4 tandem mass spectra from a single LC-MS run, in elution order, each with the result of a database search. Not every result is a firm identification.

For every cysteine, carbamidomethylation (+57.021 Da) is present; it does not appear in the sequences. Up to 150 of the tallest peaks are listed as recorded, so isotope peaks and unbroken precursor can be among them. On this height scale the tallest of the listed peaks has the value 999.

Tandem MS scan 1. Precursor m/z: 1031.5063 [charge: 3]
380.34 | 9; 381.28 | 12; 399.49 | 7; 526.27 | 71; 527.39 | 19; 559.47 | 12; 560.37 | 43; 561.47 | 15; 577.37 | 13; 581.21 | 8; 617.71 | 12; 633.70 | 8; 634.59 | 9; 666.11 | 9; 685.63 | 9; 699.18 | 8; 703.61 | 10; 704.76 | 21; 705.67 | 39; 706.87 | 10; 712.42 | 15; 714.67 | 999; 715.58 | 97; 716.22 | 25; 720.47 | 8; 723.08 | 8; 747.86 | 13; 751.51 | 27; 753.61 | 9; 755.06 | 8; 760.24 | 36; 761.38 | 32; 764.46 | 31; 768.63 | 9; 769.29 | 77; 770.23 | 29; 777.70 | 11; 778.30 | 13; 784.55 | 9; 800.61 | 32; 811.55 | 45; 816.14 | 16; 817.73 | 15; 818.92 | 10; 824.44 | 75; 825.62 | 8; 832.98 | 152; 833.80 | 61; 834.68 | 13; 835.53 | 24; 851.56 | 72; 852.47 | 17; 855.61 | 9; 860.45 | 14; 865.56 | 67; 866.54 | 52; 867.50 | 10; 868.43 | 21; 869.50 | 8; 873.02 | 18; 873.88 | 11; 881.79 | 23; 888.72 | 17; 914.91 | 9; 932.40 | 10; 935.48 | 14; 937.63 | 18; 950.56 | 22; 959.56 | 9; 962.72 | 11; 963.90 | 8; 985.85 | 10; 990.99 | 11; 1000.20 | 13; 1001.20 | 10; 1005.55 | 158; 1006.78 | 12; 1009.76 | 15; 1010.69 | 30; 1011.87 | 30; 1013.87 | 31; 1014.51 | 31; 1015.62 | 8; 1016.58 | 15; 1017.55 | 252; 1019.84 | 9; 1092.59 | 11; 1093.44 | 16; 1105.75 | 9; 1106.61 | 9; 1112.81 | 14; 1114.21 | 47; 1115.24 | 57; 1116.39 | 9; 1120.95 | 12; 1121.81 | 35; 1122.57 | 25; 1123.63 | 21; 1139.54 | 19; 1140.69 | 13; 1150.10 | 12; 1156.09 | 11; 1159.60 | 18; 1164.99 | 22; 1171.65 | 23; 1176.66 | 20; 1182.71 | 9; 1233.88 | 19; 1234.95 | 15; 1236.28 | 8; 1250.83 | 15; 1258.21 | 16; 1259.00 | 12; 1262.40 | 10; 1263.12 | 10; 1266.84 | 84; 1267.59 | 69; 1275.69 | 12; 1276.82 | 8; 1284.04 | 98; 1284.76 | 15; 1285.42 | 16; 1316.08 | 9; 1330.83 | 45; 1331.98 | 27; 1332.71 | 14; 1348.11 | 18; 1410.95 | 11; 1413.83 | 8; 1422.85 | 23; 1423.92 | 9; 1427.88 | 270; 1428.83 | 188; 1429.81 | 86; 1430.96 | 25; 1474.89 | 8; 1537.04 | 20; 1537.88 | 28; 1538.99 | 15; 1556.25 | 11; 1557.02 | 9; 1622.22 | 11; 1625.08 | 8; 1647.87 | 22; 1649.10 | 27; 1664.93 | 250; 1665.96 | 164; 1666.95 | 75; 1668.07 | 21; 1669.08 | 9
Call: HFIQPQN[+0.9840]PCGSRLQPPGPEVSGFPSQTK as its M+1 isotope 0.80; HFIQPQ[+0.9840]NPCGSRLQPPGPEVSGFPSQTK as its M+1 isotope 0.05
Organism: Mus musculus
Precursor neutral mass: 3091.497 Da (M+1 peak)
Fragment ions, taking the likeliest candidate: 560.37 [y5], 764.46 [y7 +GF], 851.56 [y8 +S], 950.56 [y9 +V], 1330.83 [y13], 1427.88 [y14 +P], 714.67 [y14++], 1284.04 [y24++], 526.27 [b4], 751.51 [b6 +PQ], 866.54 [b7 +N[+0.9840]], 1123.63 [b9 +PC], 1664.93 [b14], 832.98 [b14++], 881.79 [b15++ +P], 1266.84 [b23++], 1422.85 [b26++ +PSQ], 1537.88 [y15-H2O], 1647.87 [b14-NH3], 527.39 [b4 iso1], 561.47 [y5 iso1], 852.47 [y8 iso1], 867.50 [b7 iso1], 1331.98 [y13 iso1], 1428.83 [y14 iso1], 1538.99 [y15-H2O iso1], 1665.96 [b14 iso1]

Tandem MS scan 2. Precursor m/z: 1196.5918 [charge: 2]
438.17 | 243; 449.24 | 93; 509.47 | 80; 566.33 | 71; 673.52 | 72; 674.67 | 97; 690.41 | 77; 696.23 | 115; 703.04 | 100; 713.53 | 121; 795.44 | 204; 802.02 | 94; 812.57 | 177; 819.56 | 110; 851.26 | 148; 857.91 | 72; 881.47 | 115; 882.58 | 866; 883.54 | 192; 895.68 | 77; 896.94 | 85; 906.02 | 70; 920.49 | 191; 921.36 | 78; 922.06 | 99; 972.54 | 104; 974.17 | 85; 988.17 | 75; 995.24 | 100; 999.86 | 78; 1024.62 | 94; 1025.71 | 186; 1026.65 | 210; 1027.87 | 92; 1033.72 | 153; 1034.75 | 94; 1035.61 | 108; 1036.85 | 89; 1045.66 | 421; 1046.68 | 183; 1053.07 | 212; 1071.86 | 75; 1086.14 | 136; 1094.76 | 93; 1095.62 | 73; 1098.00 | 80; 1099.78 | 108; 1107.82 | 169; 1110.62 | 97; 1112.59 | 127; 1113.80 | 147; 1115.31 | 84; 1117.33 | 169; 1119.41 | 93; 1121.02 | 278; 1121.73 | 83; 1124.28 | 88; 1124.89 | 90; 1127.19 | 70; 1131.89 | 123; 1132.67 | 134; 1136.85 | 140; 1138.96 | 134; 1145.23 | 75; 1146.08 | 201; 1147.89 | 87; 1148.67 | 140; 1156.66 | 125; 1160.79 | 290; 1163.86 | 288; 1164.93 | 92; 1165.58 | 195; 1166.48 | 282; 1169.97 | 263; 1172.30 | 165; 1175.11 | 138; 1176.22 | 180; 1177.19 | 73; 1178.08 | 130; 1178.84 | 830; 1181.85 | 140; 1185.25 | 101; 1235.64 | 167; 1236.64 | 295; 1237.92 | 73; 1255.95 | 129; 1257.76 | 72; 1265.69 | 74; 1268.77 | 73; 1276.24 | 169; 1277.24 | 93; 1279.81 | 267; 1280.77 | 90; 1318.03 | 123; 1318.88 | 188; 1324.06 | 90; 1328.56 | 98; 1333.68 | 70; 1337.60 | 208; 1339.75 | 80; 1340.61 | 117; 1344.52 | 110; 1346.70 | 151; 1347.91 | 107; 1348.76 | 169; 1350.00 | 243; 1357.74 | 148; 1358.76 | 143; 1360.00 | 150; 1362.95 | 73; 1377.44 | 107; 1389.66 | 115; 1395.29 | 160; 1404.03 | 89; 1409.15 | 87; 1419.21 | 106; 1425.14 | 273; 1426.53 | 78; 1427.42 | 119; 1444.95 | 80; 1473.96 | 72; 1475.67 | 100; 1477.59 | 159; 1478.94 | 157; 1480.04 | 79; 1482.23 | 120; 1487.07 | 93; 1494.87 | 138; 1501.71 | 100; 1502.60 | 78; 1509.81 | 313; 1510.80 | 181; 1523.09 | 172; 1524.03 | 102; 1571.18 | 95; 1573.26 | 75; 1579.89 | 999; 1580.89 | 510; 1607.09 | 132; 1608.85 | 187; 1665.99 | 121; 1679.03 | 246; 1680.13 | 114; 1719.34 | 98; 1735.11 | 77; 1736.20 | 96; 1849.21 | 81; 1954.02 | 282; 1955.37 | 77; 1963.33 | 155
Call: NIDGEALVGNESFYPVFTPPPK as its M+1 isotope 0.75
Precursor neutral mass: 2391.169 Da (M+1 peak)
Fragment ions: 882.58 [y8], 1045.66 [y9 +Y], 1279.81 [y11 +SF], 1579.89 [y14 +GNE], 1679.03 [y15 +V], 713.53 [b7], 812.57 [b8 +V], 1112.59 [b11 +GNE], 1346.70 [b13 +SF], 1509.81 [b14 +Y], 1954.02 [b18], 795.44 [b8-NH3], 883.54 [y8 iso1], 1046.68 [y9 iso1], 1280.77 [y11 iso1], 1510.80 [b14 iso1], 1580.89 [y14 iso1], 1680.13 [y15 iso1]

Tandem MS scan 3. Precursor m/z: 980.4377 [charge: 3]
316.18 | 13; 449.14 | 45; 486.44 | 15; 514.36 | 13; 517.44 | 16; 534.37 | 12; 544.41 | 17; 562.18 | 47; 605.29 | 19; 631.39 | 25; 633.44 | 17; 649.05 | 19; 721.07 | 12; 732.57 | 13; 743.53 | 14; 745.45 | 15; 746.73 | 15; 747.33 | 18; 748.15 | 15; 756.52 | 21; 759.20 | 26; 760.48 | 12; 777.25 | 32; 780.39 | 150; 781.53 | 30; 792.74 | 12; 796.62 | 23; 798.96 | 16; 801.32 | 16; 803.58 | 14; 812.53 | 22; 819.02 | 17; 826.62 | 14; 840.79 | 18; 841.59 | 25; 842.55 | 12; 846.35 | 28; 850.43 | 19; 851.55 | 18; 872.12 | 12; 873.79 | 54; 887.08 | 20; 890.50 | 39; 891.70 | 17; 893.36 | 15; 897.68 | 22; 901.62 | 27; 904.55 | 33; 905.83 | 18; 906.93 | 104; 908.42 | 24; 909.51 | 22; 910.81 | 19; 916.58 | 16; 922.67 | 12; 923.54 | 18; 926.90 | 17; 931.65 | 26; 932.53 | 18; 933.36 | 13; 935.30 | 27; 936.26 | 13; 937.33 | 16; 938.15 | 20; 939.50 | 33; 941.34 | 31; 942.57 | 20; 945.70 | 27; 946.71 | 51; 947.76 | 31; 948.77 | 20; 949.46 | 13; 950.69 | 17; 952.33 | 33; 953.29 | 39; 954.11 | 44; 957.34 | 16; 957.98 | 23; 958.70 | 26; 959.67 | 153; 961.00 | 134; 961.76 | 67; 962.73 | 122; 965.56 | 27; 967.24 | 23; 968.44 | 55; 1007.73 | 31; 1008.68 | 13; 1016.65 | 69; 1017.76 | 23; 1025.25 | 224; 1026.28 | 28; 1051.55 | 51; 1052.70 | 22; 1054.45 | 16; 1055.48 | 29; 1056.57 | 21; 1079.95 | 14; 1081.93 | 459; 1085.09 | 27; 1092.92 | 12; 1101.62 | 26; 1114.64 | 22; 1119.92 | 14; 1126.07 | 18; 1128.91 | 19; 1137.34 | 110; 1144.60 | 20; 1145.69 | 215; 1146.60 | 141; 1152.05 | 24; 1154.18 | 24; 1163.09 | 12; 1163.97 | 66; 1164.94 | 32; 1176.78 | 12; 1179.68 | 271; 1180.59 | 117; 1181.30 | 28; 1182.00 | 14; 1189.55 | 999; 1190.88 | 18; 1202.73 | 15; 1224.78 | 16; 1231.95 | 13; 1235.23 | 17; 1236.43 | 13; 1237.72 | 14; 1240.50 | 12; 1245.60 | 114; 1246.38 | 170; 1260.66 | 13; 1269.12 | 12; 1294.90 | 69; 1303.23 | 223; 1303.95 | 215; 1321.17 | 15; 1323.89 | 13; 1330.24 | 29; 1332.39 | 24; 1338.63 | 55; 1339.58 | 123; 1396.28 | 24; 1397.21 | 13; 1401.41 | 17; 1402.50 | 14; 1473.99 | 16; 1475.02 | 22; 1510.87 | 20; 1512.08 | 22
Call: M[+15.9949]DADLSQLQTEVEEAVQECRN[+0.9840]AEEK 0.90
Mods: oxidation on M1 and deamidation on N21
Organism: Mus musculus
Precursor neutral mass: 2938.291 Da
Fragment ions: 846.35 [y14++], 1025.25 [y17++ +QTE], 1081.93 [y18++ +L], 1189.55 [y20++ +SQ], 1246.38 [y21++ +L], 1303.95 [y22++ +D], 1339.58 [y23++ +A], 449.14 [b4], 562.18 [b5 +L], 777.25 [b7 +SQ], 1245.60 [y10-H2O], 1137.34 [y19-H2O++ or y19-NH3++]

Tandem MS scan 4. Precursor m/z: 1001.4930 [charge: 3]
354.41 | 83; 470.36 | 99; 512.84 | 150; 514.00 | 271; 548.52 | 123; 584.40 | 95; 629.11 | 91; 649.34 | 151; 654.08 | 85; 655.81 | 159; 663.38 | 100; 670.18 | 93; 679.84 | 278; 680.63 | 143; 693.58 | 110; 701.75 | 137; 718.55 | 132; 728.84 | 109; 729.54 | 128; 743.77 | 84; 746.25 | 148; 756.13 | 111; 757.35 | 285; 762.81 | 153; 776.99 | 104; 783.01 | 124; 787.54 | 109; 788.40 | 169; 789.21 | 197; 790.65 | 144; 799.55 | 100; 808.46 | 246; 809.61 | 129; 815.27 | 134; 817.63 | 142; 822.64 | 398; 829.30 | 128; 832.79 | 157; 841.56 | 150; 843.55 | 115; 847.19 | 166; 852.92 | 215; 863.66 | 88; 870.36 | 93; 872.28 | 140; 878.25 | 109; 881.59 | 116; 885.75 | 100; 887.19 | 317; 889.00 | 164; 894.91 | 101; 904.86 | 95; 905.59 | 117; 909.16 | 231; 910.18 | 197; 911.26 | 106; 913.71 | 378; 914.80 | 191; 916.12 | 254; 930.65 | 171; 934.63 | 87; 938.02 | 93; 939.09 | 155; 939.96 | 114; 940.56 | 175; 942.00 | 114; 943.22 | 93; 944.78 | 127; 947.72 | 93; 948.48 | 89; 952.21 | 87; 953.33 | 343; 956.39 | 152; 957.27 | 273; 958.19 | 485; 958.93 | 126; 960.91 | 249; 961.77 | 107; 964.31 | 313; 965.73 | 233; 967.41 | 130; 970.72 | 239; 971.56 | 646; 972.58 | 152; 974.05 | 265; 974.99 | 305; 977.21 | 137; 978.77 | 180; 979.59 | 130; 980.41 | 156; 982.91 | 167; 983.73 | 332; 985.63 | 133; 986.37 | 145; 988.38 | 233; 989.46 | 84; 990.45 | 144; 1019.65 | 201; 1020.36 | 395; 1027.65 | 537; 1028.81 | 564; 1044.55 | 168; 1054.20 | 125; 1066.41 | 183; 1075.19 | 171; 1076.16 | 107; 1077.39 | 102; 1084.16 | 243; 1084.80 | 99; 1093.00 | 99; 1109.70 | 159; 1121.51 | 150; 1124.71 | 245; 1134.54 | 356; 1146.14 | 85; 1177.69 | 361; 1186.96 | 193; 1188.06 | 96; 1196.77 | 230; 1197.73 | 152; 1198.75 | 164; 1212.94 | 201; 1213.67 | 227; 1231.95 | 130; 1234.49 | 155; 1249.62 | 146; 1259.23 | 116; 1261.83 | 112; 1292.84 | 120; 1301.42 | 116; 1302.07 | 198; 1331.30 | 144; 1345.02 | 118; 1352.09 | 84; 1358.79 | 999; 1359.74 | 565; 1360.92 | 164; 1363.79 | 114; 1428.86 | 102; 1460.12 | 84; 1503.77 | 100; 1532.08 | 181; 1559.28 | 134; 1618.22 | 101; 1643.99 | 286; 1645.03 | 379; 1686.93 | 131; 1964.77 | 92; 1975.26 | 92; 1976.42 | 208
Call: YLWDASVEPDPEKIPSFPPDLGFPER as its M+1 isotope 0.35
Precursor neutral mass: 3001.457 Da (M+1 peak)
Fragment ions: 548.52 [y4], 718.55 [y6 +LG], 930.65 [y8 +PD], 1027.65 [y9 +P], 1261.83 [y11 +SF], 1358.79 [y12 +P], 913.71 [y16++], 1019.65 [y18++ +PD], 1084.16 [y19++ +E], 1212.94 [y22++ +ASV], 649.34 [b5], 964.31 [b8 +SVE], 1643.99 [b14], 822.64 [b14++], 988.38 [b17++ +PSF], 1301.42 [b23++], 1359.74 [y12 iso1]

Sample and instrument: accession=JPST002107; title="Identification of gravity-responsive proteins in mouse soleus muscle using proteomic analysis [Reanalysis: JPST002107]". Sample: Mus musculus. Proteomic study of mouse soleus muscle under altered gravity (spaceflight, hypergravity and hindlimb unloading) to find gravity-responsive proteins linked to muscle and bone loss. Muscles from male C57BL/6J mice were analysed against matched controls, and soluble and insoluble protein fractions appear to have been measured separately. Digestion was done with trypsin. Fragmentation: CID; instrument: LTQ Orbitrap Elite. Fragment tolerance: 0.5 m/z.